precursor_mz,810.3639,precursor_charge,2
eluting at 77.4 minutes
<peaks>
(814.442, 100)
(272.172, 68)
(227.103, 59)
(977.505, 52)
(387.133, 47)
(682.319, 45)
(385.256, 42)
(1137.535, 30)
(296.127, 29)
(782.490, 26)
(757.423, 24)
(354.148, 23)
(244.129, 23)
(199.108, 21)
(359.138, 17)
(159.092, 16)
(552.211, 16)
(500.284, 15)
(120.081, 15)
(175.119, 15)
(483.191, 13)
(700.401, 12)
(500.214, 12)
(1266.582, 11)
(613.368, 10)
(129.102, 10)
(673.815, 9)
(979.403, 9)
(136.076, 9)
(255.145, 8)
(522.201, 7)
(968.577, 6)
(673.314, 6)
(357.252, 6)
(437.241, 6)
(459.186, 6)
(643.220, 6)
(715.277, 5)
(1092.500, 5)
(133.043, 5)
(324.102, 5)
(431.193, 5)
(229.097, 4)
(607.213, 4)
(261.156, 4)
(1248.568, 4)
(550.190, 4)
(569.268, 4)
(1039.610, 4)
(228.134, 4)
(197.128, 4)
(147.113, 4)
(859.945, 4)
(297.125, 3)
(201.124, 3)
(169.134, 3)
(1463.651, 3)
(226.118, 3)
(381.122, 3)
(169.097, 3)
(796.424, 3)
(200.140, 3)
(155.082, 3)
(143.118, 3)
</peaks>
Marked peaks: 133.043 = imm(C(cam)), 136.076 = imm(Y), 175.119 = y1+, 199.108 = PE-CO internal, 201.124 = SL internal, 227.103 = PE internal, 255.145 = y2-NH3+, 272.172 = y2+, 324.102 = C(cam)Y internal, 354.148 = b3+, 381.122 = C(cam)YG internal, 385.256 = y3+, 387.133 = PEC(cam) internal, 483.191 = b4+, 500.214 = LPEC(cam) internal, 500.284 = y4+, 569.268 = y10++, 613.368 = y5+, 643.220 = b5+, 673.314 = y12-H2O++, 673.815 = y12-H2O++ isotope, 682.319 = y12++, 700.401 = y6+, 757.423 = y7+, 796.424 = y8-H2O+, 814.442 = y8+, 977.505 = y9+, 1137.535 = y10+, 1248.568 = y11-H2O+, 1266.582 = y11+
ID: C(pyrocam)LPEC(cam)YGGSLDLPR (75%)

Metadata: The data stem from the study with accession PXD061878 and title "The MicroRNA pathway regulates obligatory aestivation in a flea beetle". Sample origin: Psylliodes chrysocephalus. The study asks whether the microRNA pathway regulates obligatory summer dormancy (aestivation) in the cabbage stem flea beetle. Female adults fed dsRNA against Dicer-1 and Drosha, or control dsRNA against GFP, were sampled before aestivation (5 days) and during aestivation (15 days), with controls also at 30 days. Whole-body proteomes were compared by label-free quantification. Sample details: material: whole body, adult females (pool of 4). Digestion enzyme: trypsin. MS2 spectra: HCD, acquired on Q Exactive.